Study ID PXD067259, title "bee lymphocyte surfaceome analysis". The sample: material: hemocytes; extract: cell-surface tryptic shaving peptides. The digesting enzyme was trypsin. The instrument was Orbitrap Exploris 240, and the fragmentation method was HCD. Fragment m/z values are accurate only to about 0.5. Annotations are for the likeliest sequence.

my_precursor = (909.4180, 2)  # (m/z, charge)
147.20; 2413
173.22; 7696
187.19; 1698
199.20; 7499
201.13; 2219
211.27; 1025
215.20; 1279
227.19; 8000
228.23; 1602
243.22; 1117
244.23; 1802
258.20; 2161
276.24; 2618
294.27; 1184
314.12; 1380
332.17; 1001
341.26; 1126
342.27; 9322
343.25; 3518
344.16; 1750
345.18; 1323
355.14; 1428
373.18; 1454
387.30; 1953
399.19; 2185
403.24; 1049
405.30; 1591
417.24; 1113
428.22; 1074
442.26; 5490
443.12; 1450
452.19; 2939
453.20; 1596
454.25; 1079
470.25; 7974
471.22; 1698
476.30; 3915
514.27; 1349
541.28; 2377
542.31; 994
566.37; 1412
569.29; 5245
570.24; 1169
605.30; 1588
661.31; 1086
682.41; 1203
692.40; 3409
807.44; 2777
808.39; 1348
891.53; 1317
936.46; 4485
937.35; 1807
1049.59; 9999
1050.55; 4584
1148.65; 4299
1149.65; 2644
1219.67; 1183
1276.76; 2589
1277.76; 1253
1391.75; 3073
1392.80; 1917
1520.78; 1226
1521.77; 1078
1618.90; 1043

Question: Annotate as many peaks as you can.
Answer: {"147.20": "y1+", "173.22": "a2+", "201.13": "b2+", "258.20": "y2-H2O+", "276.24": "y2+", "387.30": "y3-H2O+", "405.30": "y3+", "476.30": "y4+", "514.27": "a5+", "542.31": "b5+", "605.30": "y5+", "692.40": "y6+", "807.44": "y7+", "808.39": "y7+ isotope", "936.46": "y8+", "937.35": "y8+ isotope", "1049.59": "y9+", "1050.55": "y9+ isotope", "1148.65": "y10+", "1149.65": "y10+ isotope", "1219.67": "y11+", "1276.76": "y12+", "1277.76": "y12+ isotope", "1391.75": "y13+", "1392.80": "y13+ isotope", "1520.78": "y14+", "1521.77": "y14+ isotope"}

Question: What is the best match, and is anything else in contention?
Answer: SIPEDGAVIEDSEAEEK
How sure: 99%

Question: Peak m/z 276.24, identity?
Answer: The signal at m/z 276.24 is annotated y2+: the last 2 residues (EK), charge 1+.

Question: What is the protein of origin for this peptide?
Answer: Histone deacetylase (411503, A0A7M7R7X7), residues 383 to 399.

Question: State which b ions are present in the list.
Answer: b2 and b5.